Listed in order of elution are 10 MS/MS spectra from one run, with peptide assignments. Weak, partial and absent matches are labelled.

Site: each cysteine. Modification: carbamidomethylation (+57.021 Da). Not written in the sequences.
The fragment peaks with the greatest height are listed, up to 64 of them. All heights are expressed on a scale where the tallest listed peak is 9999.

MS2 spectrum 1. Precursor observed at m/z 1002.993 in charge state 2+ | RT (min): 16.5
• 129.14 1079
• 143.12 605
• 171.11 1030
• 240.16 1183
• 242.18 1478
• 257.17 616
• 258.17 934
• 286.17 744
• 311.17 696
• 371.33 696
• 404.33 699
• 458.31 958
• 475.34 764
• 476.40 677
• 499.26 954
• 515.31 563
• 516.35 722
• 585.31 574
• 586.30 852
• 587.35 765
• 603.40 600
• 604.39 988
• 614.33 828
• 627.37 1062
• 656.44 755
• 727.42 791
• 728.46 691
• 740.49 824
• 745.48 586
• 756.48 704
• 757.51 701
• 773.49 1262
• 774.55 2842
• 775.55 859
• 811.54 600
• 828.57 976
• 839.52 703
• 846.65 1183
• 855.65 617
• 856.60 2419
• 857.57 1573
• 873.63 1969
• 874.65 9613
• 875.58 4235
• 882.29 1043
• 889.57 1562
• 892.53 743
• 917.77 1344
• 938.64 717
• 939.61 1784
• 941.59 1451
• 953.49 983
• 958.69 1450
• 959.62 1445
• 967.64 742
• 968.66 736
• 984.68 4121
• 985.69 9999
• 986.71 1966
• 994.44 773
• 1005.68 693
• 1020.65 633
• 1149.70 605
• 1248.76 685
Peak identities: 404.33 -> y3, 892.53 -> y7, 1020.65 -> y8, 1149.70 -> y9, 1248.76 -> y10, 846.65 -> y14++, 882.29 -> y15++, 917.77 -> y16++, 171.11 -> b2, 242.18 -> b3, 499.26 -> b6, 627.37 -> b7, 756.48 -> b8, 855.65 -> b9, 984.68 -> b10, 129.14 -> y1-H2O, 258.17 -> y2-H2O, 515.31 -> y4-H2O, 516.35 -> y4-NH3, 773.49 -> y6-H2O, 967.64 -> b10-NH3, 143.12 -> a2
Candidate sequences:
1) VAAAGEQEVEKTEEEKEK isolated at M+1, 0.98
Share of listed intensity explained: 26% | Protein match: Hyaluronan/mRNA-binding protein domain-containing protein (TGME49_321680, S8FEP1) | Taxon: Toxoplasma gondii

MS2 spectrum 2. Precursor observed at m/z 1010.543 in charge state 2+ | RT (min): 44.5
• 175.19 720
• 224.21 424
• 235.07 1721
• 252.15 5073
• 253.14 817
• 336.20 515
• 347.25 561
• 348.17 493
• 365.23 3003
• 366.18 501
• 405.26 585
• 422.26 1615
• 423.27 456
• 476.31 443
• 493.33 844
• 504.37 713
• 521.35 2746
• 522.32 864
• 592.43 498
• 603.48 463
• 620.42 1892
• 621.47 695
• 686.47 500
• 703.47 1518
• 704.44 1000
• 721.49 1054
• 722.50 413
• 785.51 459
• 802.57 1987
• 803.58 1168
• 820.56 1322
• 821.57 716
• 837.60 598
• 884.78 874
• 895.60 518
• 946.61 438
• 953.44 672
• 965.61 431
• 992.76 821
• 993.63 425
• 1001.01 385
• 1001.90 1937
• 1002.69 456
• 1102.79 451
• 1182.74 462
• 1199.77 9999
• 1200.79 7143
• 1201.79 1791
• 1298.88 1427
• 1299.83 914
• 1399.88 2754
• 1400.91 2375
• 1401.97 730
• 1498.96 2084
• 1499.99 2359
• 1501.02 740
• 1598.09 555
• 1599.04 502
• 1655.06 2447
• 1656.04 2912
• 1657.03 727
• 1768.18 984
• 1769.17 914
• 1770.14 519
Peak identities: 175.19 -> y1, 837.60 -> y7, 965.61 -> y8, 1102.79 -> y9, 1199.77 -> y10, 1298.88 -> y11, 1399.88 -> y12, 1498.96 -> y13, 1598.09 -> y14, 1655.06 -> y15, 1768.18 -> y16, 884.78 -> y16++, 252.15 -> b2, 365.23 -> b3, 422.26 -> b4, 521.35 -> b5, 620.42 -> b6, 721.49 -> b7, 820.56 -> b8, 1182.74 -> b11, 235.07 -> b2-NH3, 347.25 -> b3-H2O, 405.26 -> b4-NH3, 504.37 -> b5-NH3, 603.48 -> b6-NH3, 703.47 -> b7-H2O, 802.57 -> b8-H2O, 1499.99 -> b14-H2O, 224.21 -> a2, 493.33 -> a5, 592.43 -> a6, 1001.90 -> precursor-NH3++, 366.18 -> b3 M+1, 423.27 -> b4 M+1, 522.32 -> b5 M+1, 621.47 -> b6 M+1, 722.50 -> b7 M+1, 821.57 -> b8 M+1, 1200.79 -> y10 M+1, 1299.83 -> y11 M+1, 1400.91 -> y12 M+1, 1501.02 -> b14-H2O M+1, 1656.04 -> y15 M+1, 1769.17 -> y16 M+1
Candidate sequences:
1) NHLGVVTVPHQTAYVVER isolated at M+1, 0.99
Share of listed intensity explained: 84% | Protein match: SPFH domain / Band 7 family protein (TGME49_222210, S8GU03) | Taxon: Toxoplasma gondii

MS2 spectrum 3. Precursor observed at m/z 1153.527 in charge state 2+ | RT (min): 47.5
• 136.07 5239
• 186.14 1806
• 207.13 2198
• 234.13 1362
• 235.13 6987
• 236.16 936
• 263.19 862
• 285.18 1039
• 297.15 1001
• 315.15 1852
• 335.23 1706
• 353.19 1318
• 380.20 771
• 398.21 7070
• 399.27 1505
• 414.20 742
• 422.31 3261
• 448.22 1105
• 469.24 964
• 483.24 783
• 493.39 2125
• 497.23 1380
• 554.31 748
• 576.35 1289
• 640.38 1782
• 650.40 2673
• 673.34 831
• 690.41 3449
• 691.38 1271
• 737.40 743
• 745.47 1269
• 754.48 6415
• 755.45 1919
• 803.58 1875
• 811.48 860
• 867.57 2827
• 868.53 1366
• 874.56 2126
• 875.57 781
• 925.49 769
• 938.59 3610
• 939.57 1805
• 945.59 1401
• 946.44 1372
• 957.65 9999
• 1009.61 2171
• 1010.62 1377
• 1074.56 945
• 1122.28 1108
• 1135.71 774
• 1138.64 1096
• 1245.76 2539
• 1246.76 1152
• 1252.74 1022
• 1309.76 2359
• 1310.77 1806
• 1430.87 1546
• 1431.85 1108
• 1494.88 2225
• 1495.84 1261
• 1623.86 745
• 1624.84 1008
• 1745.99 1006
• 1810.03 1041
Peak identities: 234.13 -> y2, 335.23 -> y3, 422.31 -> y4, 493.39 -> y5, 640.38 -> y6, 754.48 -> y7, 867.57 -> y8, 938.59 -> y9, 1009.61 -> y10, 1138.64 -> y11, 1252.74 -> y12, 1309.76 -> y13, 1494.88 -> y15, 1623.86 -> y16, 235.13 -> b2, 398.21 -> b3, 497.23 -> b4, 554.31 -> b5, 811.48 -> b7, 868.53 -> b8, 737.40 -> y7-NH3, 803.58 -> y16-H2O++, 945.59 -> y19-H2O++, 380.20 -> b3-H2O, 207.13 -> a2, 136.07 -> Imm-Y, 399.27 -> b3 M+1, 755.45 -> y7 M+1, 939.57 -> y9 M+1, 1010.62 -> y10 M+1, 1310.77 -> y13 M+1, 1495.84 -> y15 M+1
Candidate sequences:
1) SFYVGQEGQGNEAAINM[Oxidation]ASTSK isolated at M+1, 0.99
Share of listed intensity explained: 59% | Protein match: Vacuolar ATP synthase subunit d, putative (TGME49_259010, A0A125YPI1) | Taxon: Toxoplasma gondii

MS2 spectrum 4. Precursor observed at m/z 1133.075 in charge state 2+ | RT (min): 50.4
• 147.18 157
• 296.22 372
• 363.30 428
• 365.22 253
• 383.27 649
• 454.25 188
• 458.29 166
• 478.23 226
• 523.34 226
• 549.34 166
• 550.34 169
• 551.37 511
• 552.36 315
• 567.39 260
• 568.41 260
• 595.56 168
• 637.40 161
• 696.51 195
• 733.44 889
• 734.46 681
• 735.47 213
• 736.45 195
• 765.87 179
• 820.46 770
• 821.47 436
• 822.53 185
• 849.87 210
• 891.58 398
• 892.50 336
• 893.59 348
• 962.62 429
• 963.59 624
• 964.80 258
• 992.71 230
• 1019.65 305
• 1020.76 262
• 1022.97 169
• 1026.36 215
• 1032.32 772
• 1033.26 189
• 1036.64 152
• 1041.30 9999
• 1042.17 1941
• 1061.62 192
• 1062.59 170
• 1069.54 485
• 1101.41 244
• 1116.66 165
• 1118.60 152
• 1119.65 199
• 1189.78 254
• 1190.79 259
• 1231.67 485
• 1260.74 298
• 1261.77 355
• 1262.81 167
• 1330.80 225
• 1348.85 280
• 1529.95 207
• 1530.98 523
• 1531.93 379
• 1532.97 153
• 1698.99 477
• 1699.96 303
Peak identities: 363.30 -> y3, 478.23 -> y4, 733.44 -> y7, 820.46 -> y8, 891.58 -> y9, 962.62 -> y10, 1061.62 -> y11, 1190.79 -> y12, 1261.77 -> y13, 1530.98 -> y16, 893.59 -> y19++, 992.71 -> y21++, 1041.30 -> y22++, 567.39 -> b6, 1532.97 -> b17, 821.47 -> y8 M+1, 1262.81 -> y13 M+1, 1531.93 -> y16 M+1
Candidate sequences:
1) ALPPTSPAPTAAQ[Deamidated]VAASPSADSEK, 0.50
2) ALPPTSPAPTAAQVAASPSADSEK isolated at M+1, 0.40
Protein match: Serine/threonine-protein phosphatase PGAM5, mitochondrial (TGME49_222910, S8GJQ9) | Taxon: Toxoplasma gondii

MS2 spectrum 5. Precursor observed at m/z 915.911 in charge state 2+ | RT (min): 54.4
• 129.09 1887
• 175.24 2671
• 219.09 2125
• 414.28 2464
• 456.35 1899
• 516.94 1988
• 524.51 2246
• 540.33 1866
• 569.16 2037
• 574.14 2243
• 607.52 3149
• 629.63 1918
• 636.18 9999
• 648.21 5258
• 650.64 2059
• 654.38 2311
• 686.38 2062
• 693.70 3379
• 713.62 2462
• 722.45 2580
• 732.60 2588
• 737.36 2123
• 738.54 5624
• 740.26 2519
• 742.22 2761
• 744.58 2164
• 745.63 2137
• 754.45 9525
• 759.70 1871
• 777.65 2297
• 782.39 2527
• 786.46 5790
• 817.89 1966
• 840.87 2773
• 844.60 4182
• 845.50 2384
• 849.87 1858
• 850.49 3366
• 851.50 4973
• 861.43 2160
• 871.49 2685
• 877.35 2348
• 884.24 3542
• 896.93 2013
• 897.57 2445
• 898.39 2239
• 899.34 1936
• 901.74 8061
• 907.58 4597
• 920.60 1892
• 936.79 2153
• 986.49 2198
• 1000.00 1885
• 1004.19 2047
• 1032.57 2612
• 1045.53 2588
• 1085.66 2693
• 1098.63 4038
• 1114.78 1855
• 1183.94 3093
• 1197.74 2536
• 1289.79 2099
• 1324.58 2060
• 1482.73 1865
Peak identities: 540.33 -> y4, 871.49 -> y7, 1098.63 -> y9, 1197.74 -> y10, 1482.73 -> y13, 742.22 -> y13++, 219.09 -> b2, 732.60 -> b7, 129.09 -> y1-H2O
Candidate sequences:
1) M[Oxidation]AEDGLVLNSEDYTEK isolated at M+1, 0.55

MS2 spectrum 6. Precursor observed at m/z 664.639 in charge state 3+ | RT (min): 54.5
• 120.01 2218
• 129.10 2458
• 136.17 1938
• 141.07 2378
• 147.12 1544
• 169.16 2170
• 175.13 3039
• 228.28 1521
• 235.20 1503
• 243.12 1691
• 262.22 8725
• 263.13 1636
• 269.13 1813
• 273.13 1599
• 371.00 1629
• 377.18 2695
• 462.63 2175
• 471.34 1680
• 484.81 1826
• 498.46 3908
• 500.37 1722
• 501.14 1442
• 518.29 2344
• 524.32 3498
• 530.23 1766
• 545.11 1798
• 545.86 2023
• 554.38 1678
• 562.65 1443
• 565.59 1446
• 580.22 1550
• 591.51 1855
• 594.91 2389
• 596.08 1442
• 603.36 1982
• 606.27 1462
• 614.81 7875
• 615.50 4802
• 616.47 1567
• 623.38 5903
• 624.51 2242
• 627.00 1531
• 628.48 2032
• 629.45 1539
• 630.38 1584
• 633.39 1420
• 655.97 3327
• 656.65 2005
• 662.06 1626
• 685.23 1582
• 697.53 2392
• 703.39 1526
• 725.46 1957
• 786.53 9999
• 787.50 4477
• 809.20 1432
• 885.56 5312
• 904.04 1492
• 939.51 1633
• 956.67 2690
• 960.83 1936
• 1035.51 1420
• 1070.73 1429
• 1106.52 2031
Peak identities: 175.13 -> y1, 262.22 -> y2, 377.18 -> y3, 524.32 -> y4, 623.38 -> y5, 786.53 -> y6, 885.56 -> y7, 1070.73 -> y9, 960.83 -> y16++, 169.16 -> b2, 1106.52 -> b10, 603.36 -> b11++, 498.46 -> y8-H2O++, 725.46 -> b13-H2O++, 141.07 -> a2, 120.01 -> Imm-F, 136.17 -> Imm-Y, 624.51 -> y5 M+1, 787.50 -> y6 M+1
Candidate sequences:
1) APFCDKDSGQVYVFDSR isolated at M+1, 0.99
Share of listed intensity explained: 43% | Protein match: Uncharacterized protein (TGME49_320015, A0A125YTB1) | Taxon: Toxoplasma gondii

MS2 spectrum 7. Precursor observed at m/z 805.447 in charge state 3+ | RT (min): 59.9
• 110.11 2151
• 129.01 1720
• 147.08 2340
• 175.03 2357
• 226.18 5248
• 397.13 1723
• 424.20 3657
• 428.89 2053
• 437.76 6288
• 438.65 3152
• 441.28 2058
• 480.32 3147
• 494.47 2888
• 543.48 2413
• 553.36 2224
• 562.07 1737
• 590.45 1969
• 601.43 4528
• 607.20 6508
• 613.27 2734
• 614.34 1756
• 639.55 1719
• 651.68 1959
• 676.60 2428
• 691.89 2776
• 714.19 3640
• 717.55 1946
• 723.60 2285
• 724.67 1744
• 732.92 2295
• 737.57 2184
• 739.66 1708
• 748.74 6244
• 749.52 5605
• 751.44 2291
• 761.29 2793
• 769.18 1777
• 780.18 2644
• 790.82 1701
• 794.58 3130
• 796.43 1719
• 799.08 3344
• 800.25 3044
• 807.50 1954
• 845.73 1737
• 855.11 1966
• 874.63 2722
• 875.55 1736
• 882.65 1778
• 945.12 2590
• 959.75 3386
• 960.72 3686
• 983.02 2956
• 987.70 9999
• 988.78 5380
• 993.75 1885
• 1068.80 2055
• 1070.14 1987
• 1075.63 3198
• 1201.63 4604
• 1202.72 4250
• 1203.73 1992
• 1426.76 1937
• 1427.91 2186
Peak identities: 147.08 -> y1, 1201.63 -> y12, 601.43 -> y12++, 1426.76 -> y14, 714.19 -> y14++, 882.65 -> y17++, 748.74 -> y21+++, 424.20 -> b4, 737.57 -> b7, 874.63 -> b8, 987.70 -> b9, 494.47 -> b9++, 607.20 -> b11++, 799.08 -> precursor-H2O+++, 110.11 -> Imm-H, 875.55 -> b8 M+1, 988.78 -> b9 M+1, 1202.72 -> y12 M+1
Candidate sequences:
1) GIRPLISHIPQPNEEAVTAAATK isolated at M+1, 0.80

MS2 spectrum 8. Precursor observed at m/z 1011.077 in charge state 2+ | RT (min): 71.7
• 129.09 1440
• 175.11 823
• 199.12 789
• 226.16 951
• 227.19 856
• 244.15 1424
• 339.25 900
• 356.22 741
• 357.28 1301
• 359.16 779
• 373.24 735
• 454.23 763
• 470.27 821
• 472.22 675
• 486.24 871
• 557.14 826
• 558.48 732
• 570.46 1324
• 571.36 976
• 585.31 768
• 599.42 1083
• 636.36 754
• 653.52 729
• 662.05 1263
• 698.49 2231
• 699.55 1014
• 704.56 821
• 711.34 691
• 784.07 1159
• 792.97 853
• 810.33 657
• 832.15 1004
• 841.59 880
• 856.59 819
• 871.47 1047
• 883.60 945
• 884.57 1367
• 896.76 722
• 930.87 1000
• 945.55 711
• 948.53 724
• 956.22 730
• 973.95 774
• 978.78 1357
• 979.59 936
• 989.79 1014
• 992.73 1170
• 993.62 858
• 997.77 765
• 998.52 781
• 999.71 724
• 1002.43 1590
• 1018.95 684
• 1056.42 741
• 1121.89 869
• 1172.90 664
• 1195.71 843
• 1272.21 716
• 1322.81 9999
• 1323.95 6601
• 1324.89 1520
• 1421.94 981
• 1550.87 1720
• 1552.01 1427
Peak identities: 570.46 -> y5, 883.60 -> y8, 998.52 -> y9, 1322.81 -> y12, 662.05 -> y12++, 1421.94 -> y13, 711.34 -> y13++, 1550.87 -> y14, 357.28 -> b3, 470.27 -> b4, 599.42 -> b5, 698.49 -> b6, 129.09 -> y1-H2O, 226.16 -> b2-H2O, 339.25 -> b3-H2O, 244.15 -> b2 or y2, 699.55 -> b6 M+1, 1323.95 -> y12 M+1, 1552.01 -> y14 M+1
Candidate sequences:
1) DKIIEVPQVDVVDAVRPK isolated at M+1, 0.99
Share of listed intensity explained: 48% | Protein match: Alveolin domain containing intermediate filament IMC6 (IMC6, S8F8Q1) | Taxon: Toxoplasma gondii

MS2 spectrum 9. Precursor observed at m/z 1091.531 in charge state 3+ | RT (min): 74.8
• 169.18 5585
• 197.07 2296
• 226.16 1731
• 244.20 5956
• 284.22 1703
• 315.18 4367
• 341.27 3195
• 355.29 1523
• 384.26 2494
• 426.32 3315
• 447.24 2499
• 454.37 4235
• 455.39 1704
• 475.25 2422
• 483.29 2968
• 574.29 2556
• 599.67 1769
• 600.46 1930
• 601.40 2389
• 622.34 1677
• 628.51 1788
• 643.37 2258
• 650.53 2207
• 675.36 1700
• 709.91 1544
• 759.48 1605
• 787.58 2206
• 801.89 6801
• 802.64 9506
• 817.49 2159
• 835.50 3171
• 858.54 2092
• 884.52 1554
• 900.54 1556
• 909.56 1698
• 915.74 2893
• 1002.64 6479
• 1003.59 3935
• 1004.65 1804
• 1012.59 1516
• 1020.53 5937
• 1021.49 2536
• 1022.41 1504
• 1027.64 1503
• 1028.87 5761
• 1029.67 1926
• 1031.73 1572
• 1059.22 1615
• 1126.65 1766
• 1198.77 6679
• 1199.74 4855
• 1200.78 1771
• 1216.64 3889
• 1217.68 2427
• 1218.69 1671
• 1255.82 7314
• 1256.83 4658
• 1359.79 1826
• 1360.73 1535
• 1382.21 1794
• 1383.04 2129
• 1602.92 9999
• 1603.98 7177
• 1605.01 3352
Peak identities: 244.20 -> y2, 787.58 -> y8, 915.74 -> y9, 1002.64 -> y10, 1198.77 -> y12, 1255.82 -> y13, 628.51 -> y13++, 709.91 -> y14++, 1602.92 -> y16, 801.89 -> y16++, 858.54 -> y17++, 1028.87 -> y21++, 475.25 -> b4, 574.29 -> b5, 675.36 -> b6, 1020.53 -> b9, 1216.64 -> b11, 169.18 -> b2-H2O, 817.49 -> b7-H2O, 315.18 -> b3 or y3, 835.50 -> b16++ or b7, 1126.65 -> y23++ or b22-H2O++, 1003.59 -> y10 M+1, 1021.49 -> b9 M+1, 1199.74 -> y12 M+1, 1217.68 -> b11 M+1, 1256.83 -> y13 M+1, 1603.98 -> y16 M+1
Candidate sequences:
1) DAQCVTCGQPVPVSGLPSYGPVSQTQTAAAPK isolated at M+1, 0.99
Share of listed intensity explained: 59% | Protein match: Uncharacterized protein (TGME49_306190, A0A125YVN5) | Taxon: Toxoplasma gondii

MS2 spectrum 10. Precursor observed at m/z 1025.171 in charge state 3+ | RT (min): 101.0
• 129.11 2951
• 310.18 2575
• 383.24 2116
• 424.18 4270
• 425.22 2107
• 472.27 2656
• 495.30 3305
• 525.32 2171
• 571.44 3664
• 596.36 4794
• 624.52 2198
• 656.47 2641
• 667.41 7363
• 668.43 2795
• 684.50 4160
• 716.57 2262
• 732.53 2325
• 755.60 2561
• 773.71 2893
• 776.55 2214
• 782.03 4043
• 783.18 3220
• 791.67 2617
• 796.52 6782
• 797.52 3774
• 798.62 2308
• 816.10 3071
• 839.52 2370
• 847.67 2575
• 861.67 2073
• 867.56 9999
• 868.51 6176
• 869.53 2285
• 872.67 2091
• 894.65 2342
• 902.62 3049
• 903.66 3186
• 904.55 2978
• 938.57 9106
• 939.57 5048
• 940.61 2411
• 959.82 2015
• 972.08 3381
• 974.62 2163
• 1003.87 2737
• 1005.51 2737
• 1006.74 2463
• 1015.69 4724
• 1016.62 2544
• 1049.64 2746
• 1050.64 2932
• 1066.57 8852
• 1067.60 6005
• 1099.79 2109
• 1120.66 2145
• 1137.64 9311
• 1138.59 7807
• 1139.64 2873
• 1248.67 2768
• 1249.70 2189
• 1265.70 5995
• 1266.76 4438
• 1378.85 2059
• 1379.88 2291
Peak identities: 310.18 -> y2, 424.18 -> y3, 495.30 -> y4, 596.36 -> y5, 667.41 -> y6, 796.52 -> y7, 867.56 -> y8, 938.57 -> y9, 1066.57 -> y10, 1137.64 -> y11, 1265.70 -> y12, 1378.85 -> y13, 472.27 -> b4, 571.44 -> b5, 684.50 -> b6, 902.62 -> b8, 1015.69 -> b9, 782.03 -> b14++, 847.67 -> b15++, 1003.87 -> b18++, 129.11 -> y1-H2O, 1049.64 -> y10-NH3, 1120.66 -> y11-NH3, 1248.67 -> y12-NH3, 861.67 -> y16-H2O++, 656.47 -> a6, 755.60 -> y14++ or b7, 668.43 -> y6 M+1, 797.52 -> y7 M+1, 868.51 -> y8 M+1, 939.57 -> y9 M+1, 1016.62 -> b9 M+1, 1138.59 -> y11 M+1, 1249.70 -> y12-NH3 M+1, 1266.76 -> y12 M+1
Candidate sequences:
1) VKEDVIAM[Oxidation]LTSETEMLQAQAAEATANYK isolated at M+2, 0.95
Share of listed intensity explained: 67% | Protein match: Uncharacterized protein (TGME49_244470, S8GFE9) | Taxon: Toxoplasma gondii

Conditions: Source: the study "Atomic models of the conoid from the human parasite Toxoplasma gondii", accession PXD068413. The sample material stems from Toxoplasma gondii. Cryo-EM structures of the Toxoplasma gondii conoid complexes were determined and conoid proteins identified. Proteomics of isolated conoid preparations (gel-separated, pooled sections) supported protein identification; a single run is deposited. The sample was digested using trypsin. MS instrument: Orbitrap Eclipse. Low-resolution MS/MS; allow 0.5 m/z on fragment masses.